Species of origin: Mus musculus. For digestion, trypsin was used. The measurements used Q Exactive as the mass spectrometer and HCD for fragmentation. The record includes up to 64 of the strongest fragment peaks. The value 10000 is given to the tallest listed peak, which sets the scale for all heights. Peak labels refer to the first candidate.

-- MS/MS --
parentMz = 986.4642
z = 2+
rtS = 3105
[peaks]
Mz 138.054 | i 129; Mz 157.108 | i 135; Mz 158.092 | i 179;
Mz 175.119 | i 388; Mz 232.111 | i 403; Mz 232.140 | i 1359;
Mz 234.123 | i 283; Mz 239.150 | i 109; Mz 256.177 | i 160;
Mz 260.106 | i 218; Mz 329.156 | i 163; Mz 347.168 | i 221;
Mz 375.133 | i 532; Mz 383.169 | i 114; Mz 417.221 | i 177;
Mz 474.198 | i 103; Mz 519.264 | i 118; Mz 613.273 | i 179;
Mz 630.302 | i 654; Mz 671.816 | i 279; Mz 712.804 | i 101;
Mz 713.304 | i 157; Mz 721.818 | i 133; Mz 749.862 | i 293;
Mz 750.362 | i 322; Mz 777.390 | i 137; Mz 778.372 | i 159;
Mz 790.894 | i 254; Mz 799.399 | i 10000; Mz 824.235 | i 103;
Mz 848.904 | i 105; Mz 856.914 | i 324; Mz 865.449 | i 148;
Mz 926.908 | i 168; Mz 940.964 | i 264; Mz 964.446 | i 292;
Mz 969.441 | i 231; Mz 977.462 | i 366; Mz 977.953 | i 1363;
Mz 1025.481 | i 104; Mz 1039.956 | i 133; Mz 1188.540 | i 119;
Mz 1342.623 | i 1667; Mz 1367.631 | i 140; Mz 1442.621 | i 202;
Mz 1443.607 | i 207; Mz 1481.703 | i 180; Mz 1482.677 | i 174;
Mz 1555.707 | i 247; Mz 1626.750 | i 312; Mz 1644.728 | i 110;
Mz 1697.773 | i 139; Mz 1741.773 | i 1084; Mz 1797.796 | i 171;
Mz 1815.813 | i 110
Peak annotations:
y1 +R 175.119
y2 +G 232.140
y4 +AN 417.221
y8 865.449
y9 +C(cam) 1025.481
y10 +Y 1188.540
y12 +PG 1342.623
y12++ 671.816
y13++ +R 749.862
y14++ +V 799.399
y15++ +D 856.914
b2 +C(cam)V 260.106
b3 +D 375.133
b4 +V 474.198
b5 +R 630.302
b12 1442.621
b12++ 721.818
b13 +L 1555.707
b14 +A 1626.750
b16 +NG 1797.796
y1-H2O 157.108
y1-NH3 158.092
y3-NH3 329.156
y13-NH3 1481.703
y14-NH3++ 790.894
b5-NH3 613.273
b12-H2O++ 712.804
b12-NH3++ 713.304
a2 232.111
precursor-H2O++ 977.462
precursor-NH3++ 977.953
int. VR 256.177
y13++ isotope 750.362
Leading candidate: C(cam)VDVRPGYC(cam)YTALANGR
Match confidence: 99%
Next best: nothing close
Mods: carbamidomethylation on C1 and carbamidomethylation on C9; Monoisotopic mass: 1970.9091 Da; Precursor error: +2.4 ppm; Bonds covered: 12 of 16; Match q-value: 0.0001; From protein: Fibrillin-1 (Fbn1, Q61554); Precursor neutral mass: 1970.914 Da